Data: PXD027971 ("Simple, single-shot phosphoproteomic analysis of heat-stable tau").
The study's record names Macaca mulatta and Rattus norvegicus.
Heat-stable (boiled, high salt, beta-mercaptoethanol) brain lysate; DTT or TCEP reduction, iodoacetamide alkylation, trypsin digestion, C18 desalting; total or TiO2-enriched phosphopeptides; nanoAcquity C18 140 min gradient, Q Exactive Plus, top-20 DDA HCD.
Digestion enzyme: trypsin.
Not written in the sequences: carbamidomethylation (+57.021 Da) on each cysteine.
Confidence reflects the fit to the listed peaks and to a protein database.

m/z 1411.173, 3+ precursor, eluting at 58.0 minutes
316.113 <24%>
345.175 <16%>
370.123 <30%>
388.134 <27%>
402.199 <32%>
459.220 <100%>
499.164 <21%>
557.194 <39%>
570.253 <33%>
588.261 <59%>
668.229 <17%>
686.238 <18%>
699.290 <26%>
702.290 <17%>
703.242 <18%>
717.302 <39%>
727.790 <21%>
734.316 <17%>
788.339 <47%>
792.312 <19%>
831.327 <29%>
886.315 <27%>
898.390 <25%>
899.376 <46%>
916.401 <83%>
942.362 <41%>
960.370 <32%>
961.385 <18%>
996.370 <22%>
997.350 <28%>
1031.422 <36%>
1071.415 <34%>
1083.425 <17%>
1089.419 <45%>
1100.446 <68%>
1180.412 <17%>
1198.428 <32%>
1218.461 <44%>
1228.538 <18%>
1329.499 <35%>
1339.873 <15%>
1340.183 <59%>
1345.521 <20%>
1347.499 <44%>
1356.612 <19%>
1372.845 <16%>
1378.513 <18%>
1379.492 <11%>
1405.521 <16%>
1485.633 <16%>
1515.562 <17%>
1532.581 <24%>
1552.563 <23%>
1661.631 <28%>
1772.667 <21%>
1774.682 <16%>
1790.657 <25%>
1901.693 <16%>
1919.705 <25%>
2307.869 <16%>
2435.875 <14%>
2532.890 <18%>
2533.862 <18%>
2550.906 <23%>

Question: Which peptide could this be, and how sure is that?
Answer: EEEEGEKEEEEGQEEEEEEEDEGAKS[Phospho]DQAEEGGS[Phospho]EK
Reliability: almost certain
Also possible: none close

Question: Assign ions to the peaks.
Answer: 316.113 (internal EEG) | 345.175 (y(3)-H3PO4) | 370.123 (b(3)-H2O) | 388.134 (b(3)) | 402.199 (y(4)-H3PO4) | 459.220 (y(5)-H3PO4) | 499.164 (b(4)-H2O) | 557.194 (y(5)) | 588.261 (y(6)-H3PO4) | 668.229 (y(6)-H2O) | 686.238 (y(6)) | 703.242 (b(6)) | 717.302 (y(7)-H3PO4) | 727.790 (y(14)-H3PO4++) | 788.339 (y(8)-H3PO4) | 792.312 (y(15)-H3PO4++) | 831.327 (b(7)) | 886.315 (y(8)) | 916.401 (y(9)-H3PO4) | 942.362 (b(8)-H2O) | 960.370 (b(8)) | 996.370 (y(9)-H2O) | 997.350 (y(9)-NH3) | 1031.422 (y(10)-H3PO4) | 1071.415 (b(9)-H2O) | 1089.419 (b(9)) | 1198.428 (y(11)-H3PO4) | 1218.461 (b(10)) | 1329.499 (b(11)-H2O) | 1347.499 (b(11)) | 1378.513 (parent-H3PO4+++) | 1515.562 (b(13)-NH3) | 1532.581 (b(13)) | 1552.563 (y(14)) | 1661.631 (b(14)) | 1772.667 (b(15)-H2O) | 1790.657 (b(15)) | 1901.693 (b(16)-H2O) | 1919.705 (b(16)) | 2435.875 (b(20)) | 2532.890 (b(21)-H2O) | 2533.862 (b(21)-NH3) | 2550.906 (b(21))

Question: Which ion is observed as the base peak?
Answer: m/z 459.220 = y(5)-H3PO4; the last 5 residues (GGSEK), charge 1+ after loss of phosphoric acid.